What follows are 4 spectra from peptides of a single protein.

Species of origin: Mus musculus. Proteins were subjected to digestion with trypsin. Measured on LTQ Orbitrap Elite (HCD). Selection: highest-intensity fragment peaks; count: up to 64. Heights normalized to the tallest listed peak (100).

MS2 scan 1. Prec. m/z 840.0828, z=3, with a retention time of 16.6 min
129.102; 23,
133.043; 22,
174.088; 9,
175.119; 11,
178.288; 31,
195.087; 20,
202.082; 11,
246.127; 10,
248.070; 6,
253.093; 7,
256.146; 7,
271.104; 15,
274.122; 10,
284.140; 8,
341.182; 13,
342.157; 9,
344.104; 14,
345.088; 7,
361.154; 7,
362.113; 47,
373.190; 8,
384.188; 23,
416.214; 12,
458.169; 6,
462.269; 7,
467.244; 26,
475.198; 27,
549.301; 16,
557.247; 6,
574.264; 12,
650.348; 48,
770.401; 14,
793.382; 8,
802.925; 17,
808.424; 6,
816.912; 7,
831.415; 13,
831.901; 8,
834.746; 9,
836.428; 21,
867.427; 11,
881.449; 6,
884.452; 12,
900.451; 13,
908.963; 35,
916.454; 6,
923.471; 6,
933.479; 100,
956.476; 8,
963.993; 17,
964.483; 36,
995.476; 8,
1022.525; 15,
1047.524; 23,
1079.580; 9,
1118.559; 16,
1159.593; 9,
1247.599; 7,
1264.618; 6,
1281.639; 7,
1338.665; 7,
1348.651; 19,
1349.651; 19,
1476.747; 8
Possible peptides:
1. NSC[Carbamidomethyl]LVQPDKKTEANPWTSSLSR (prob. 99%)
Explained peaks: 175.119 [y1] | 462.269 [y4] | 549.301 [y5] | 650.348 [y6] | 836.428 [y7] | 933.479 [y8] | 467.244 [y8(2+)] | 1047.524 [y9] | 1118.559 [y10] | 1247.599 [y11] | 1348.651 [y12] | 1476.747 [y13] | 802.925 [y14(2+)] | 908.963 [y16(2+)] | 1022.525 [y18(2+)] | 202.082 [b2] | 362.113 [b3] | 475.198 [b4] | 574.264 [b5] | 793.382 [b14(2+)] | 916.454 [y8-NH3] | 900.451 [y16-NH3(2+)] | 963.993 [y17-H2O(2+)] | 964.483 [y17-NH3(2+)] | 344.104 [b3-H2O] | 345.088 [b3-NH3] | 458.169 [b4-NH3] | 174.088 [a2] | 246.127 [int(C[Carbamidomethyl]L-CO)] | 248.070 [int(SC[Carbamidomethyl])] | 256.146 [int(PW-CO)] | 274.122 [int(C[Carbamidomethyl]L)] | 284.140 [int(PW)] | 341.182 [int(PDK)] | 361.154 [int(SC[Carbamidomethyl]L)] | 373.190 [int(C[Carbamidomethyl]LV)] | 133.043 [immonium C(cam)] | 1349.651 [y12 iso1]

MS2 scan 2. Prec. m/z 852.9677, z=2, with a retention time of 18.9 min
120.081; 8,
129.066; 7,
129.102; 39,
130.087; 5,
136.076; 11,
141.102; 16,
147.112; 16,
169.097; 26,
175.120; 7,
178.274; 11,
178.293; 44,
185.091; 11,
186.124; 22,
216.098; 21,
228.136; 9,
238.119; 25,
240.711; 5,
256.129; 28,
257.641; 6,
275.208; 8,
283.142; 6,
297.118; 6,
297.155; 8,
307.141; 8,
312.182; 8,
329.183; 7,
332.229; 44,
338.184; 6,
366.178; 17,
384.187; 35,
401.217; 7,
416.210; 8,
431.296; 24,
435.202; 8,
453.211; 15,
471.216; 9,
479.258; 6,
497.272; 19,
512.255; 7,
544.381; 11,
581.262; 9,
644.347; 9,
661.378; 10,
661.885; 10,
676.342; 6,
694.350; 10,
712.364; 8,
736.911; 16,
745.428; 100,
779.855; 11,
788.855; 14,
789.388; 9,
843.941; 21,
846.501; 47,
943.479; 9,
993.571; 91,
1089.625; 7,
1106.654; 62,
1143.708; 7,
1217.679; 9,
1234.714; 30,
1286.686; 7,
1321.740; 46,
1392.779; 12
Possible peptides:
1. AGSPASQLFTSNLVGKK (prob. 99%)
Explained peaks: 147.112 [y1] | 275.208 [y2] | 332.229 [y3] | 431.296 [y4] | 544.381 [y5] | 846.501 [y8] | 993.571 [y9] | 1106.654 [y10] | 1234.714 [y11] | 1321.740 [y12] | 661.378 [y12(2+)] | 1392.779 [y13] | 745.428 [y14(2+)] | 129.066 [b2] | 216.098 [b3] | 384.187 [b5] | 471.216 [b6] | 712.364 [b8] | 129.102 [y1-H2O] | 130.087 [y1-NH3] | 1089.625 [y10-NH3] | 1217.679 [y11-NH3] | 736.911 [y14-NH3(2+)] | 366.178 [b5-H2O] | 453.211 [b6-H2O] | 581.262 [b7-H2O] | 694.350 [b8-H2O] | 141.102 [int(PA-CO)] | 169.097 [int(PA)] | 185.091 [int(SP)] | 186.124 [int(GK)] | 228.136 [int(NL)] | 238.119 [int(SPA-H2O)] | 256.129 [int(SPA)] | 329.183 [int(SQL)] | 416.210 [int(TSNL)] | 497.272 [int(PASQL)] | 120.081 [immonium F] | 661.885 [y12(2+) iso1]

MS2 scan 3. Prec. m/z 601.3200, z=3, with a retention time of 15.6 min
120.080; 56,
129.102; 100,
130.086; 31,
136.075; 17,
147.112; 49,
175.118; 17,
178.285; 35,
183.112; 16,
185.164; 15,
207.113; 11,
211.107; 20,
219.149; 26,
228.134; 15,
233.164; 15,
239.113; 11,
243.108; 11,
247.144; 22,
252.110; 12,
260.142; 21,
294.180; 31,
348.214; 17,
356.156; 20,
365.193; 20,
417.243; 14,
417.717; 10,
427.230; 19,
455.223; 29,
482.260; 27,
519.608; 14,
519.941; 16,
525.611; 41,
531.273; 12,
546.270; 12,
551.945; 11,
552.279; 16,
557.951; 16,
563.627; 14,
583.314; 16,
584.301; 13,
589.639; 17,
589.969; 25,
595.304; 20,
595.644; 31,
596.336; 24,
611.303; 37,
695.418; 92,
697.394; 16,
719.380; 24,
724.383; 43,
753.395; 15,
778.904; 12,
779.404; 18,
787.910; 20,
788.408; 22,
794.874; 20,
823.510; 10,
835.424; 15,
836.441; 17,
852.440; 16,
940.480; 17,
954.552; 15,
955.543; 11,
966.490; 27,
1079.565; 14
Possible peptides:
1. LNHTEKLNQLESTFK (prob. 99%)
Explained peaks: 147.112 [y1] | 294.180 [y2] | 482.260 [y4] | 611.303 [y5] | 724.383 [y6] | 852.440 [y7] | 966.490 [y8] | 1079.565 [y9] | 719.380 [y12(2+)] | 787.910 [y13(2+)] | 525.611 [y13(3+)] | 563.627 [y14(3+)] | 228.134 [b2] | 365.193 [b3] | 129.102 [y1-H2O] | 130.086 [y1-NH3] | 835.424 [y7-NH3] | 417.717 [y7-H2O(2+)] | 778.904 [y13-H2O(2+)] | 779.404 [y13-NH3(2+)] | 211.107 [b2-NH3] | 531.273 [b9-NH3(2+)] | 595.644 [parent-NH3(3+)] | 120.080 [immonium F] | 788.408 [y13(2+) iso1]

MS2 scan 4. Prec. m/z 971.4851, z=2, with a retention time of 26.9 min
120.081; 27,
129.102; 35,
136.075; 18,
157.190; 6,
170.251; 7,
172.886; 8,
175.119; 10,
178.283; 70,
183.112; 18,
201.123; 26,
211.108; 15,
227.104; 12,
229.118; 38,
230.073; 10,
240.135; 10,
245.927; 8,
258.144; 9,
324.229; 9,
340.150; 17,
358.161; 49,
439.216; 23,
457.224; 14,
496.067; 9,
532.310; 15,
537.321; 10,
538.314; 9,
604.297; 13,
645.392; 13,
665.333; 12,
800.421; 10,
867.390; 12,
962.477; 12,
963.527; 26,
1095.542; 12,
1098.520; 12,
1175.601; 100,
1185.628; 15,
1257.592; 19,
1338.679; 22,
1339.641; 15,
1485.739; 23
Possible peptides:
1. EVEVFYPDFGNIGTVQK (prob. 99%)
Explained peaks: 532.310 [y5] | 645.392 [y6] | 963.527 [y9] | 1175.601 [y11] | 1338.679 [y12] | 1485.739 [y13] | 229.118 [b2] | 358.161 [b3] | 604.297 [b5] | 129.102 [y1-H2O] | 258.144 [y2-NH3] | 211.108 [b2-H2O] | 340.150 [b3-H2O] | 439.216 [b4-H2O] | 201.123 [a2] | 962.477 [parent-H2O(2+)] | 120.081 [immonium F] | 136.075 [immonium Y]

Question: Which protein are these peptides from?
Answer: Tudor domain-containing protein 5 (Tdrd5, Q5VCS6).

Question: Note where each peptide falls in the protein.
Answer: LNHTEKLNQLESTFK (265-279), NSCLVQPDKKTEANPWTSSLSR (380-401), EVEVFYPDFGNIGTVQK (563-579), AGSPASQLFTSNLVGKK (807-823).

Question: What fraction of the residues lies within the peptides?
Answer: That is 71 of 1040 residues, so 7%.